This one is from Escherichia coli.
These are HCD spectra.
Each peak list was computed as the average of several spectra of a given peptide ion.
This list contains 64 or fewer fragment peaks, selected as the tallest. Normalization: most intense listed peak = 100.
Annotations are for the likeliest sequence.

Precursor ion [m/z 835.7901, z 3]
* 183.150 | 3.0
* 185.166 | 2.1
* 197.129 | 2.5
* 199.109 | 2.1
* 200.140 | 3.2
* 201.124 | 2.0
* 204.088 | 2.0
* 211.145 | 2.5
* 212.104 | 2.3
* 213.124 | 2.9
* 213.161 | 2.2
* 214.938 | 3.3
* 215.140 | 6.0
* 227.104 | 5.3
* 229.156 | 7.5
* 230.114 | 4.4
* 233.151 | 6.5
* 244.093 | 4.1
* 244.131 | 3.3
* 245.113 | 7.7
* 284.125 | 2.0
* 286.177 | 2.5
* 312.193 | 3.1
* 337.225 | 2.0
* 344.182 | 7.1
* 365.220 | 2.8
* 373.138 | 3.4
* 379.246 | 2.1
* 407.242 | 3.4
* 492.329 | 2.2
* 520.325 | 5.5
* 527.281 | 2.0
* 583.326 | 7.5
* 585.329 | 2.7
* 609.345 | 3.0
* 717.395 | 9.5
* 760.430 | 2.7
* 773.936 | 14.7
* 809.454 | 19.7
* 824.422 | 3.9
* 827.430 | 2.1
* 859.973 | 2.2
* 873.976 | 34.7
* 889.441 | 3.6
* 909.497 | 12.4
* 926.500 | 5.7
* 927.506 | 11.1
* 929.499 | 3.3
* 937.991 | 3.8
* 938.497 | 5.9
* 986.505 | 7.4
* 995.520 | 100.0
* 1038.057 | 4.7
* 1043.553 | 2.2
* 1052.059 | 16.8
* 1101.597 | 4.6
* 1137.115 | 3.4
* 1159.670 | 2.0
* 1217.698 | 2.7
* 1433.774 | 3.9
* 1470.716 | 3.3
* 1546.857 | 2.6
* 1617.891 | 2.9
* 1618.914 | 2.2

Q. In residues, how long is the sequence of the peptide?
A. Its length is 24 residues.

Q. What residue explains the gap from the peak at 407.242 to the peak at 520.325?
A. With a residue mass of 113.084, leucine or isoleucine (L/I) matches the gap of 113.083.

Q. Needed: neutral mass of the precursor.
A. 2504.348 Da [(m/z − 1.00728) × 3].

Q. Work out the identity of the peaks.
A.
y2 +IT: 233.151
b2 +VL: 213.161
b4 +GH: 407.242
b5 +L: 520.325
b11: 1217.698
b13 +TD: 1433.774
b13(2+): 717.395
b14 +L: 1546.857
b14(2+): 773.936
b15 +A: 1617.891
b15(2+): 809.454
b16(2+) +E: 873.976
b17(2+) +A: 909.497
b19(2+) +GD: 995.520
b20(2+) +I: 1052.059
b21(2+) +V: 1101.597
b22(2+) +A: 1137.115
y2-H2O: 215.140
y3-H2O: 286.177
b18-NH3(2+): 929.499
b19-H2O(2+): 986.505
b20-NH3(2+): 1043.553
a2: 185.166
a4: 379.246
a5: 492.329
int AGD: 244.093
int IET: 344.182
int EAGD: 373.138
b15+i: 1618.914

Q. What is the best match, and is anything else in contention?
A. VLGHLGLERIETDLAEAGDIVAIT
Assignment confidence: 99%

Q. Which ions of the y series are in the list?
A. y2.